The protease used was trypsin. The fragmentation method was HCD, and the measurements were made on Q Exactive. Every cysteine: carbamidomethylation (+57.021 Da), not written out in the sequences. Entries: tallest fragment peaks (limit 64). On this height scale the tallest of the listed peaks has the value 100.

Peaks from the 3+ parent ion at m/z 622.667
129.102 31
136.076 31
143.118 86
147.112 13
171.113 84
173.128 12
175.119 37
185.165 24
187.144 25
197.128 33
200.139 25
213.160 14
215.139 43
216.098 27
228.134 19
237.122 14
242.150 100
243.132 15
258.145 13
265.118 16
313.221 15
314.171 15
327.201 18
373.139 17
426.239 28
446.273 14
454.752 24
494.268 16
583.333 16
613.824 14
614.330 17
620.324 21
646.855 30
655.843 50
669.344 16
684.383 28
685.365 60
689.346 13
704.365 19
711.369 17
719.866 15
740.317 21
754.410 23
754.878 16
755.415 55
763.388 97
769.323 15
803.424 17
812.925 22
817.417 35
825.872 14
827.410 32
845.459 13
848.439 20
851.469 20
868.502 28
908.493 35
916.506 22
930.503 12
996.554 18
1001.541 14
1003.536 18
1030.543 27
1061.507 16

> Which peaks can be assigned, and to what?
242.15 b3; 763.39 y14(2+); 143.12 a2; 171.11 b2; 755.42 y7; 655.84 y12(2+); 175.12 y1; 684.38 y6; 868.50 y8; 426.24 y8-NH3(2+); 216.10 int SQ; 812.93 y15(2+); 620.32 y11(2+); 851.47 y8-NH3; 848.44 y16(2+); 996.55 y9; 711.37 y13-NH3(2+); 583.33 y5; 754.88 y14-NH3(2+); 719.87 y13(2+); 446.27 y4; 258.15 int AVS

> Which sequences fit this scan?
GLAVSQADQQLATHTAVR (near certain, 99%)

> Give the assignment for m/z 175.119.
m/z 175.119, ion y1, the last residue (R), charge 1+.

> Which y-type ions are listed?
y1, y4, y5, y6, y7, y8, y9, y11, y12, y13, y14, y15 and y16.

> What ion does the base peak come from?
The signal at m/z 242.150 is annotated b3: the first 3 residues (GLA), charge 1+.

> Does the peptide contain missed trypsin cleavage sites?
Missed sites: 0.